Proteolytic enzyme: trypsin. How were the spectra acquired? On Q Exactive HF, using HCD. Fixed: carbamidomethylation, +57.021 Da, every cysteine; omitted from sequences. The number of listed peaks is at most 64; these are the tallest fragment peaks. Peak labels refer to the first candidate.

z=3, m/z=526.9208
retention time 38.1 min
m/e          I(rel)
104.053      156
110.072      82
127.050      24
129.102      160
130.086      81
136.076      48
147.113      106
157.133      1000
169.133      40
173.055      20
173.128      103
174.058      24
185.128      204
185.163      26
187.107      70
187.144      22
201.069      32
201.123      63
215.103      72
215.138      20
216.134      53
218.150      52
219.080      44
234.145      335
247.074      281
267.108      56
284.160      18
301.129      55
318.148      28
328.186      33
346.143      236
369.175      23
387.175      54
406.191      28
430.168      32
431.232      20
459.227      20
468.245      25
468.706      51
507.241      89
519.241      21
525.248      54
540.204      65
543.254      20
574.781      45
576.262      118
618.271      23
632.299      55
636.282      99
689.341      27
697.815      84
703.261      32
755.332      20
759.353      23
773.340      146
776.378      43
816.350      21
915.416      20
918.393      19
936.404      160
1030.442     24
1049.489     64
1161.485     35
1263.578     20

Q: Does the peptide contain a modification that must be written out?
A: No modifications to list.

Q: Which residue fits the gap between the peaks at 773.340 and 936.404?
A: A residue mass of 163.063, that of tyrosine (Y), matches the observed gap of 163.064.

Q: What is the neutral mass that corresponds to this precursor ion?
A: 1577.741 Da, found by subtracting 1.00728 from the m/z and multiplying the difference by 3.

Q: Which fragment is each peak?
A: M immonium (104.053), H immonium (110.072), y1-H2O (129.102), y1-NH3 (130.086), Y immonium (136.076), y1 (147.113), a2 (157.133), int. GD (173.055), b2 (185.128), int. DV-CO (187.107), int. DV (215.103), y2-H2O (216.134), int. MD-CO (219.080), y2 (234.145), int. MD (247.074), int. HE (267.108), int. YH (301.129), int. DVL (328.186), int. MDV (346.143), y7²⁺ (387.175), y4 (406.191), int. YHE (430.168), int. IMDV (459.227), y8²⁺ (468.706), y5 (507.241), y9²⁺ (525.248), int. LYHE (543.254), y10²⁺ (574.781), y6-H2O (618.271), y11²⁺ (632.299), y6 (636.282), y12²⁺ (697.815), y7-H2O (755.332), y7 (773.340), y8-H2O (918.393), y8 (936.404), y9 (1049.489), y11 (1263.578)

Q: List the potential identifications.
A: AIMDVLYHETGDSK
P(correct): 0.99

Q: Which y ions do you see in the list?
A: y1, y2, y4, y5, y6, y7, y8, y9, y10, y11 and y12.

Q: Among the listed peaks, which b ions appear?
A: b2.

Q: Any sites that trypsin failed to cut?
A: No site was missed.

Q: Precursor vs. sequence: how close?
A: We calculate m/z 526.9205, so the error is +0.6 ppm.